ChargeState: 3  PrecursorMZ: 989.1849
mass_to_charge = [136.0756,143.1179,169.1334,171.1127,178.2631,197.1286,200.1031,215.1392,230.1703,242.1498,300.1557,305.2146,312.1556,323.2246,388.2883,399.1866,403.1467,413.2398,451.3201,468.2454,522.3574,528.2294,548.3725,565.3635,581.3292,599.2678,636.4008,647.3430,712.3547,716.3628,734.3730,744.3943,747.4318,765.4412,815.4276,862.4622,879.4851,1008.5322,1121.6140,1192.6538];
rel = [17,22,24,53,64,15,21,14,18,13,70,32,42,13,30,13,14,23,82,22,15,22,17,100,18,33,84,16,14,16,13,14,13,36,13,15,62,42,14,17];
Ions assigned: y(1) = 451.3201 | y(2) = 565.3635 | y(3) = 636.4008 | y(4) = 765.4412 | y(5) = 879.4851 | y(6) = 1008.5322 | y(7) = 1121.6140 | y(8) = 1192.6538 | b(2) = 171.1127 | b(3) = 300.1557 | b(4) = 413.2398 | b(6) = 647.3430 | b(7) = 734.3730 | y(4)-H2O = 747.4318 | y(5)-NH3 = 862.4622 | b(7)-H2O = 716.3628 | b(8)-H2O = 815.4276 | a(2) = 143.1179 | int(PV-CO) = 169.1334 | int(PV) = 197.1286 | int(AQ) = 200.1031 | int(LT) = 215.1392 | int(QL) = 242.1498 | int(PVD) = 312.1556 | int(PVDS) = 399.1866 | int(DSEA) = 403.1467 | int(PVDSE) = 528.2294 | int(PVDSEA) = 599.2678 | immonium Y = 136.0756 | tag ion = 305.2146
Call: AVEIYASVAQLTPVDSEALENEANK[TMTpro]
How sure: confident, 99%
Modifications: a TMTpro tag on K25 | Precursor error: +2.6 ppm | Explained intensity: 81% | Cleavages seen: 13 of 24 | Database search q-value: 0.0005

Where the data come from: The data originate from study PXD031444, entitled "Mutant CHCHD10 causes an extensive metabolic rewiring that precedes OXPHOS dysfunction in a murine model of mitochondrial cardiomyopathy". The origin of the sample is Mus musculus. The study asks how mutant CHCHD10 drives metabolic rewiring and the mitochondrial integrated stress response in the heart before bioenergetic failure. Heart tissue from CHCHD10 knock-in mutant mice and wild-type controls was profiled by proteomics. Digest: trypsin. Recorded with HCD fragmentation (instrument: Orbitrap Fusion Lumos).